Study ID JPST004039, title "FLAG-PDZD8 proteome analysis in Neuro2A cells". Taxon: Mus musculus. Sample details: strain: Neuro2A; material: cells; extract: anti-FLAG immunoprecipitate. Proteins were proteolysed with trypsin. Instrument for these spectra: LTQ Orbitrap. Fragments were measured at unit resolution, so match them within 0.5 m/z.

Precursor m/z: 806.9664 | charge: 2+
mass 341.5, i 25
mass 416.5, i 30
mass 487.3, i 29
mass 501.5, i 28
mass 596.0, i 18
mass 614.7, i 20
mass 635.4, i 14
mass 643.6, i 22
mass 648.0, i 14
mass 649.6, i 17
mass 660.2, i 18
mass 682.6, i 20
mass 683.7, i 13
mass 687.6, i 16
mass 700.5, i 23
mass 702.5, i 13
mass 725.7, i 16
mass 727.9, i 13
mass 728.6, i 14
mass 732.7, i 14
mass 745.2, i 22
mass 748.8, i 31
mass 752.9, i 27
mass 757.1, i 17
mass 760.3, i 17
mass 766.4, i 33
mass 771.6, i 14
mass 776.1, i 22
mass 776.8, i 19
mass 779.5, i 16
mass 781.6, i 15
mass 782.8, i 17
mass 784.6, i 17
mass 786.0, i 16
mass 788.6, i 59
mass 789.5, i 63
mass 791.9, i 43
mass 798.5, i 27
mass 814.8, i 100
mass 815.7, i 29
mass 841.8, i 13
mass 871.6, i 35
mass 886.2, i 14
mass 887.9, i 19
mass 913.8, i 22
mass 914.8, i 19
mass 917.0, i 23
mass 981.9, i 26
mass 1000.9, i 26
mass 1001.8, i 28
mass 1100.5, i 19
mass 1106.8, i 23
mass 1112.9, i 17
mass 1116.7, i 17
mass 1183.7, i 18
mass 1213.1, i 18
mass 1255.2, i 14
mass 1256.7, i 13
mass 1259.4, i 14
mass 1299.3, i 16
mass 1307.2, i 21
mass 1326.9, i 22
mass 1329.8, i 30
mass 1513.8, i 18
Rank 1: (cam)-LIAEESVSLLAAALR (likely)
Matched peaks:
y3-H2O+: 341.5
y5+: 501.5
y6+: 614.7
b6-H2O+: 682.6
b6+: 700.5
y7+: 727.9
b7-H2O+: 781.6
y8+: 814.8
y8+ isotope: 815.7
y9+: 913.8
b9-H2O+: 981.9
y10+: 1000.9
b10+: 1112.9
b11+: 1183.7
y13+: 1329.8